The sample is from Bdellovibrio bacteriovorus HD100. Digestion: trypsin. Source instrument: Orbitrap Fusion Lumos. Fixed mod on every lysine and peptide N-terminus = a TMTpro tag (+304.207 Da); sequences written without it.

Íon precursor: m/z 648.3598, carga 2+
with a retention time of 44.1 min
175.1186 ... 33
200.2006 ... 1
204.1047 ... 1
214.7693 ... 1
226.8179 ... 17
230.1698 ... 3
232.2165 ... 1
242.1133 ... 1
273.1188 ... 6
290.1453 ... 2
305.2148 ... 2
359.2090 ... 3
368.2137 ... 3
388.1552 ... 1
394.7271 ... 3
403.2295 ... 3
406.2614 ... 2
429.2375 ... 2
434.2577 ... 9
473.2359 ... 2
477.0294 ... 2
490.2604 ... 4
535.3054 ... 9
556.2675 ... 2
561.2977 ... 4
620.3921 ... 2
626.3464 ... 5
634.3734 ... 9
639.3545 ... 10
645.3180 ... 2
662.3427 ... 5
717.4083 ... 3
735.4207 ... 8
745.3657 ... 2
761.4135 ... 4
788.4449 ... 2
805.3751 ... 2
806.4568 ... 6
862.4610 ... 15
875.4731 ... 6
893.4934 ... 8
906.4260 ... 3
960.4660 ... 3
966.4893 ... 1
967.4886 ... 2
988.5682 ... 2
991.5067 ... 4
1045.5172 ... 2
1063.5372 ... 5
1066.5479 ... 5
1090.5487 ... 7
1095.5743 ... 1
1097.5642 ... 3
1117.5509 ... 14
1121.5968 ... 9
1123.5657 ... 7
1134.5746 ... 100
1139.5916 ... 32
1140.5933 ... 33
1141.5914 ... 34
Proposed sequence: ETVTASIDR, secure
Formula: C48[13C]7H95N13[15N]2O20; Calculated mass: 1294.7053 Da; Precursor mass error: -0.2 ppm; Explained intensity: 35%; Bond coverage: 8 of 8; From protein: Acyl-CoA thioester hydrolase (Bd1827, Q6MM21); Organism: Bdellovibrio bacteriovorus; Neutral mass: 1294.705 Da; Residues whose order the peaks leave open: none
Interpreted peaks: 175.1186 -> y1, 862.4610 -> y8, 639.3545 -> p-H2O++, 434.2577 -> b1, 634.3734 -> b3, 1121.5968 -> b8, 535.3054 -> b2, 893.4934 -> b6, 735.4207 -> b4, 875.4731 -> b6-H2O, 273.1188 -> y2-NH3, 806.4568 -> b5, 662.3427 -> y6, 761.4135 -> y7, 561.2977 -> y5, 490.2604 -> y4, 717.4083 -> b4-H2O, 403.2295 -> y3, 788.4449 -> b5-H2O, 473.2359 -> y4-NH3, 406.2614 -> a1, 305.2148 -> whole tag, 988.5682 -> b7-H2O, 645.3180 -> y6-NH3, 290.1453 -> y2